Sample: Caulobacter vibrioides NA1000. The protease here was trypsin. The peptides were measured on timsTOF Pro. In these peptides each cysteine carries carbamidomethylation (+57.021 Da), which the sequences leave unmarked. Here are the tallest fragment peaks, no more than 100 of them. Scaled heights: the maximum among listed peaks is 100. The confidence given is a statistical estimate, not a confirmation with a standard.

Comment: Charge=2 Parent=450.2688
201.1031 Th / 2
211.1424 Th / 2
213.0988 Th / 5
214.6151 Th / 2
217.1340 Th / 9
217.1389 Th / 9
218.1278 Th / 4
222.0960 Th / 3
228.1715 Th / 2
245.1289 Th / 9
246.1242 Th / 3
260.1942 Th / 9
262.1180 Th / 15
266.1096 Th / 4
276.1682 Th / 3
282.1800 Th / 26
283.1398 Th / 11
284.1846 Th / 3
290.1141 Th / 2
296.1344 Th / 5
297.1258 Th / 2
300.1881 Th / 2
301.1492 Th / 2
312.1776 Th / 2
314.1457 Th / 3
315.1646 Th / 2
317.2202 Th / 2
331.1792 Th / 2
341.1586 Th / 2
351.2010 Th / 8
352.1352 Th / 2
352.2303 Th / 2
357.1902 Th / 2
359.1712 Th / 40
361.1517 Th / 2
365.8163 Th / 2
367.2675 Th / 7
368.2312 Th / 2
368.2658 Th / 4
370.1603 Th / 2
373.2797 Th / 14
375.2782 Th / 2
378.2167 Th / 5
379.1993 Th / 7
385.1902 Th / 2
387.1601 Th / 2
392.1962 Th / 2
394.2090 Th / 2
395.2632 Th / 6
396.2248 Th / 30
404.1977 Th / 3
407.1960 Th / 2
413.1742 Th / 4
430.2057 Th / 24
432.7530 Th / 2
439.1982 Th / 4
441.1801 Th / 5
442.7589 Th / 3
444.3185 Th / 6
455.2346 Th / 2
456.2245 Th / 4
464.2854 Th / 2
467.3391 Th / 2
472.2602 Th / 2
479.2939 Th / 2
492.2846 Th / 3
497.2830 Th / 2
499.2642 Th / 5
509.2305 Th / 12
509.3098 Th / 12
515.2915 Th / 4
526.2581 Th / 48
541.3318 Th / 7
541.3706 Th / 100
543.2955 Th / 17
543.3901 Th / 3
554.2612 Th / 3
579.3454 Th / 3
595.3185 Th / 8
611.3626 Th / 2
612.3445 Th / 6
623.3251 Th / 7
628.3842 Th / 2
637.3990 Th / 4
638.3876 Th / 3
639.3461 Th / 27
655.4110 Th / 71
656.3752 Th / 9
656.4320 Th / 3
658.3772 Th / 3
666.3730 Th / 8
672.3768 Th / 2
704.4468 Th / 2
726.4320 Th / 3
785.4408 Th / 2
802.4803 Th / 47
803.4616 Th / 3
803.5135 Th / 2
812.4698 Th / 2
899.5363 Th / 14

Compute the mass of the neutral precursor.
Using (m/z − 1.00728) × 2, the mass is 898.523 Da.

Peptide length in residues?
8 residues long.

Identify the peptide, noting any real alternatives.
PFNPALLK, probability 0.99

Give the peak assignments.
260.19 = y2+; 373.28 = y3+; 444.32 = y4+; 541.37 = y5+; 655.41 = y6+; 802.48 = y7+; 245.13 = b2+; 359.17 = b3+; 456.22 = b4+; 638.39 = y6-NH3+; 341.16 = b3-H2O+; 439.20 = b4-NH3+; 623.33 = b6-NH3+; 217.13 = a2+; 331.18 = a3+; 899.54 = precursor+; 262.12 = internal-FN; 282.18 = internal-PAL; 283.14 = internal-NPA; 395.26 = internal-PALL; 396.22 = internal-NPAL; 430.21 = internal-FNPA

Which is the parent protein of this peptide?
DNA-directed RNA polymerase subunit alpha (rpoA, B8H4F8), residues 249 to 256.

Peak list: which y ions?
y2, y3, y4, y5, y6 and y7.